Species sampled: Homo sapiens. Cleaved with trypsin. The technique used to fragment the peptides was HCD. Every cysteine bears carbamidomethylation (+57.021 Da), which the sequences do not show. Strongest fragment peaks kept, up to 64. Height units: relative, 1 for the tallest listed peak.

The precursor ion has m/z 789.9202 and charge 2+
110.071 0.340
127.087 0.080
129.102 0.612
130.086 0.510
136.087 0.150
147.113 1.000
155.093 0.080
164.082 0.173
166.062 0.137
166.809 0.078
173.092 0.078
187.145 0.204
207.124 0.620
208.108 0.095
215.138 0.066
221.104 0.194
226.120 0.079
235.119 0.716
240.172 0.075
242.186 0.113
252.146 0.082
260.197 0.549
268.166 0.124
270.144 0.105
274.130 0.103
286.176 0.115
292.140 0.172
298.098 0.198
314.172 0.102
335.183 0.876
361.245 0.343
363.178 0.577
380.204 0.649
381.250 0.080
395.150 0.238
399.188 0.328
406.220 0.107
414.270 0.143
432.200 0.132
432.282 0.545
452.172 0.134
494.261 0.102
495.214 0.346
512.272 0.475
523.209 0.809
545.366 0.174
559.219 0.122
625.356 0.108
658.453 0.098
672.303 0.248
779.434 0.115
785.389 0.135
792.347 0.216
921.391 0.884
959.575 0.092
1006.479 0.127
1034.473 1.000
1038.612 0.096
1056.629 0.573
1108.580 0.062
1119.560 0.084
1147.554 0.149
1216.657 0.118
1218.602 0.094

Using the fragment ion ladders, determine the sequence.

Precursor: m/z 789.9202; charge: 2+; neutral mass: 1577.826 Da.

y-ion ladder, read starting at the C-terminus, from H2O plus a proton (19.018):
y1 147.113: +128.095 = K
y2 260.197: +113.084 = L/I
y3 361.245: +101.048 = T
y4 432.282: +71.037 = A
y5 545.366: +113.084 = L/I
y6 658.453: +113.087 = L/I
y ion 959.575: +301.122 = possibly D + W
y ion 1056.629: +97.054 = P
y ion 1216.657: +160.028 = C(+57.02)
From the end of the y ladder to the whole peptide (MH+): 362.18 = a gap, not read here

Reading the b ions from the N-terminus, with a proton (1.007) as the start:
b ion 226.120: +225.113 = possibly P + Q
b ion 363.178: +137.058 = H
b ion 523.209: +160.031 = C(+57.02)
b ion 792.347: +269.138 = a gap, not read here
b ion 921.391: +129.044 = maybe E
b ion 1034.473: +113.082 = L/I
b ion 1147.554: +113.081 = L/I
b ion 1218.602: +71.048 = A
MH+ minus water minus the last b ion: 342.22 = a gap, not read here

The complement of y 959.575 lies 172.08 from b 792.347: possibly A + T

What the steps support is <gap 225.113>HCP<gap 172.08><gap 129.044>LLATLK; they leave the rest open. L = Leu or Ile.

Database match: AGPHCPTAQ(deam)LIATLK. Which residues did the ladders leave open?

225.113: AGP, 225.111 by calculation
172.08: TA, 172.085 by calculation
129.044: Q(deam), 129.043 by calculation
Total: 1577.824 Da calculated, 1577.826 Da from the precursor.

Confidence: 0.99
Marked peaks: 147.11 (y1) | 1034.47 (b10) | 921.39 (b9) | 335.18 (a4) | 523.21 (b5) | 235.12 (internal PH) | 207.12 (internal PH-28) | 129.10 (y1-18) | 363.18 (b4) | 1056.63 (y10) | 260.20 (y2) | 432.28 (y4) | 130.09 (y1-17) | 512.27 (internal PTAQ(deam)L) | 495.21 (a5) | 361.25 (y3) | 110.07 (imm(H)) | 399.19 (internal PTAQ(deam)) | 395.15 (internal PHC) | 792.35 (b8) | 187.15 (internal TL-28) | 298.10 (internal HC) | 545.37 (y5) | 292.14 (internal GPH) | 1147.55 (b11) | 414.27 (y4-18) | 452.17 (internal GPHC) | 1006.48 (a10) | 268.17 (internal IAT-18) | 1216.66 (y11) | 286.18 (internal IAT) | 242.19 (y2-18) | 625.36 (internal PTAQ(deam)LI) | 270.14 (internal PTA) | 314.17 (internal AQ(deam)L) | 658.45 (y6) | 1038.61 (y10-18) | 208.11 (b3-18) | 1218.60 (b12) | 959.58 (y9) | 1119.56 (a11) | 226.12 (b3) | 173.09 (internal TA) | 215.14 (internal TL)